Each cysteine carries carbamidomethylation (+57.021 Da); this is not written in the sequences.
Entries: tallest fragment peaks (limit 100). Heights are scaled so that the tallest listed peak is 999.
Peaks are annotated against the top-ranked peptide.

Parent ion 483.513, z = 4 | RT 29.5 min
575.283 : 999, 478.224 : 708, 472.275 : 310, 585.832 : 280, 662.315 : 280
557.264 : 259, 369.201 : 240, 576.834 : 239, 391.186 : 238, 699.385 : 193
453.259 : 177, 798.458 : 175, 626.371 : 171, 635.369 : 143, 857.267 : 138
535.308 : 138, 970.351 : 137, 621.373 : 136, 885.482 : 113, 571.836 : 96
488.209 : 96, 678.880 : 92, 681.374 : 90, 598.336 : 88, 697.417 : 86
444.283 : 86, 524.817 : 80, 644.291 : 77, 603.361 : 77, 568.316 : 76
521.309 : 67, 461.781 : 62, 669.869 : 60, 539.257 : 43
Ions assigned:
y3 +TDR	391.19
y4 +S	478.22
y5 +P	575.28
y6 +S	662.32
b4	472.28
b6 +PK	697.42
b9^2+ +PQF	535.31
b10^2+ +T	585.83
b11^2+ +V	635.37
b12^2+ +S	678.88
y5-18	557.26
y6-18	644.29
b8-17^2+	453.26
b10-18^2+	576.83
b12-18^2+	669.87
a4	444.28
int(PKPQF)	598.34
int(PKPQFT)	699.39
First choice: KTELPKPQFTVSPSTDR
Reliability: 0.99
PTMs: none | Formula: C85H139N23O28 | Calculated mass: 1930.0160 Da | Bonds covered: 8 of 16 | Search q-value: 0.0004 | Neutral mass: 1930.023 Da

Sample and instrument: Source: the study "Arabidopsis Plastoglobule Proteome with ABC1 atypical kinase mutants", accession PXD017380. Organism: Arabidopsis thaliana. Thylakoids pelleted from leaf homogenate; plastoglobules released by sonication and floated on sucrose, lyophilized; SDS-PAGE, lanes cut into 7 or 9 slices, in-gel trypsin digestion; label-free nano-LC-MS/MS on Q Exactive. The digesting enzyme was trypsin. Measured on Q Exactive.